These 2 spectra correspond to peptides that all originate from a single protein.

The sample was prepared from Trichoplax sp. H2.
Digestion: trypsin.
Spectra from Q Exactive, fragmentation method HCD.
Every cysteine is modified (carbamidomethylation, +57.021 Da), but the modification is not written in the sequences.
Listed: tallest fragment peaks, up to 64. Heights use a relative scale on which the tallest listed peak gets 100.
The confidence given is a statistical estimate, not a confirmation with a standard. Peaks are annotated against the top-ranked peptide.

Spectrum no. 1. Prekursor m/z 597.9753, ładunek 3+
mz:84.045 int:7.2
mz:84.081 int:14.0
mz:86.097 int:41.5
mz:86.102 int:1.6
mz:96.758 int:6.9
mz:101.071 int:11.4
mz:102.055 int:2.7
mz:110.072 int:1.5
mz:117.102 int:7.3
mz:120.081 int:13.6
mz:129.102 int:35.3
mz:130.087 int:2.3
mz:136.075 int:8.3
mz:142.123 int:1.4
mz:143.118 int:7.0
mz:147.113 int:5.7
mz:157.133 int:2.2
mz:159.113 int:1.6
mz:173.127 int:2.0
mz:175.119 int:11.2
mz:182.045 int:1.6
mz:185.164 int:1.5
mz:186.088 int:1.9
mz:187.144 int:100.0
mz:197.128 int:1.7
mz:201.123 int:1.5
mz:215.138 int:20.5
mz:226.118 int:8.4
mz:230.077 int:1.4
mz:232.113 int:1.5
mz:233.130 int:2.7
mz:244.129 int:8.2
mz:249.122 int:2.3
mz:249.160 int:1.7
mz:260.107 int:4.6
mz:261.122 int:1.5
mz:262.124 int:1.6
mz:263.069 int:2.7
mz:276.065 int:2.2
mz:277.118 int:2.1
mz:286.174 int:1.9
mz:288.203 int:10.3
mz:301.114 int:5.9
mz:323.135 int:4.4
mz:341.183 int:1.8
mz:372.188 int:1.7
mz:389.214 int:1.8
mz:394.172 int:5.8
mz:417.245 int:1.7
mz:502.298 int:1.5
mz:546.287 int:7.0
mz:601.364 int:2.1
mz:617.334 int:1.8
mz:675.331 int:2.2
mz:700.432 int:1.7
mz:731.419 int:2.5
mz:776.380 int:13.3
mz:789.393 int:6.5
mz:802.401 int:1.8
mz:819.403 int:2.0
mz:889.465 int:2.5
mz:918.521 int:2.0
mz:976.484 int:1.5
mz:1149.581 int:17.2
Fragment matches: 187.144 = a2, 86.097 = L/I immonium, 215.138 = b2, 1149.581 = y9, 84.081 = K-NH3 immonium, 776.380 = y6, 175.119 = y1, 288.203 = y2, 136.075 = Y immonium, 244.129 = internal DK, 84.045 = E-H2O immonium, 546.287 = y4, 789.393 = y13++, 301.114 = internal AND, 102.055 = E immonium, 233.130 = internal PY-CO, 889.465 = y7, 675.331 = y5, 186.088 = internal AN, 286.174 = b3, 341.183 = internal DKP, 417.245 = y3, 197.128 = b2-H2O, 261.122 = internal PY, 230.077 = internal ND
Hits:
* TLANDKPYITEEELR: 0.99

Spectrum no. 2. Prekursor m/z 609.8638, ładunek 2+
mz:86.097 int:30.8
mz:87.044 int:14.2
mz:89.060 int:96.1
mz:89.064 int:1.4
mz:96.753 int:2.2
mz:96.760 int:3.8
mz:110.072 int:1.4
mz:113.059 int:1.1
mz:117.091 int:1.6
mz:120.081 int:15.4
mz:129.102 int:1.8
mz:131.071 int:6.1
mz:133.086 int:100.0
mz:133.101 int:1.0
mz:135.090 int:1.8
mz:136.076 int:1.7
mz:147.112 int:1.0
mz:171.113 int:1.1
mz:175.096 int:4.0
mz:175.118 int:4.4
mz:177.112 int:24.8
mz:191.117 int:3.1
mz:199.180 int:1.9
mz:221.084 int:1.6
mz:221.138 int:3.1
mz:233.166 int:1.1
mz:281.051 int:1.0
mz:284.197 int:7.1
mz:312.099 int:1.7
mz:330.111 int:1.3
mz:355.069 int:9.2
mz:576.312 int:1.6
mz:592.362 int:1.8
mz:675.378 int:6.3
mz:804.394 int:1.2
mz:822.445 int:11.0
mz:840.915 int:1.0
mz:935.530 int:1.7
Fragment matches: 86.097 = L/I immonium, 120.081 = F immonium, 822.445 = y7, 284.197 = b3, 675.378 = y6, 175.118 = y1, 935.530 = y8, 171.113 = b2
Hits:
* LGIIFSALQTR: 0.99

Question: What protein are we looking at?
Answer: Alpha-actinin (TRIADDRAFT_37811, B3S0V2, Trichoplax adhaerens).

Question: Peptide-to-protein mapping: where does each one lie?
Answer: LGIIFSALQTR (330-340), TLANDKPYITEEELR (823-837).

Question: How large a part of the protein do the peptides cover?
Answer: Of 880 residues, they cover 26 (3%).